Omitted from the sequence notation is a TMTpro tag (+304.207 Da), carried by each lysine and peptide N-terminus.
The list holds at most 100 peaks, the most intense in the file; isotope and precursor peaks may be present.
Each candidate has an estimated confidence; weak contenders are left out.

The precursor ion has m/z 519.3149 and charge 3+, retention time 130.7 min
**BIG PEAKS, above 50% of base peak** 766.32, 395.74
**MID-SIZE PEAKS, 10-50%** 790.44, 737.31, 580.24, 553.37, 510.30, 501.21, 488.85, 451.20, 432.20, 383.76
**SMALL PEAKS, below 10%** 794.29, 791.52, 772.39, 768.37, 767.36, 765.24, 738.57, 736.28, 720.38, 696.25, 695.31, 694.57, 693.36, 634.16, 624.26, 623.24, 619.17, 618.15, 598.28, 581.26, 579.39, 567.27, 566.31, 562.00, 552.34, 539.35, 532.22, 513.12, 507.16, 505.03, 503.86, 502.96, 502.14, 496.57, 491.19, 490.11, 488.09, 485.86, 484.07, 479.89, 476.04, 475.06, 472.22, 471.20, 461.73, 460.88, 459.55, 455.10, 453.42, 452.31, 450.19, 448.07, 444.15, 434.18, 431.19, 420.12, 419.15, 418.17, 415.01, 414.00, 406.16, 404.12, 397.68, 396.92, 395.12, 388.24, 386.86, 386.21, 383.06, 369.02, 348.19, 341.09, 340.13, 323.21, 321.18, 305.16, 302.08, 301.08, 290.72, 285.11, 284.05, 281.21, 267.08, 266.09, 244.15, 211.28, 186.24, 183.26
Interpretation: LNYAPLEK
How sure: 99%
Mods: only the fixed ones
Formula: C60[13C]14H120N12[15N]4O19
Precursor error: -2.4 ppm
Share of listed intensity explained: 63%
Bonds covered: 6 of 7
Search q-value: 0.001
Neutral mass: 1554.923 Da
Termini: one end was not made by the enzyme
Order not fixed by the main ion series: N2-Y3
Fragment assignments:
383.76 → b4²⁺
395.74 → y4²⁺
418.17 → b1
431.19 → y5²⁺
432.20 → b5²⁺
434.18 → y1-NH3
451.20 → y1
452.31 → y1 13C
488.85 → b6²⁺
553.37 → b7²⁺
580.24 → y2
581.26 → y2 13C
693.36 → y3
695.31 → b3
696.25 → b3 13C
766.32 → b4
767.36 → b4 13C
790.44 → y4
791.52 → y4 13C

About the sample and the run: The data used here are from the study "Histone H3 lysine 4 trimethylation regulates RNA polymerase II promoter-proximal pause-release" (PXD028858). Taxon: Mus musculus. Conditions of this sample: strain: E14 embryonic stem cells, DPY30-mAID; material: cells; extract: immunoprecipitate; mixed conditions: vehicle (DMSO) 0 h and auxin 8 h; anti-RNA polymerase II and IgG control pull-downs. The peptides come from proteins digested with trypsin. Setup: Orbitrap Fusion Lumos, CID. Expect fragment mass errors of up to 0.5 m/z.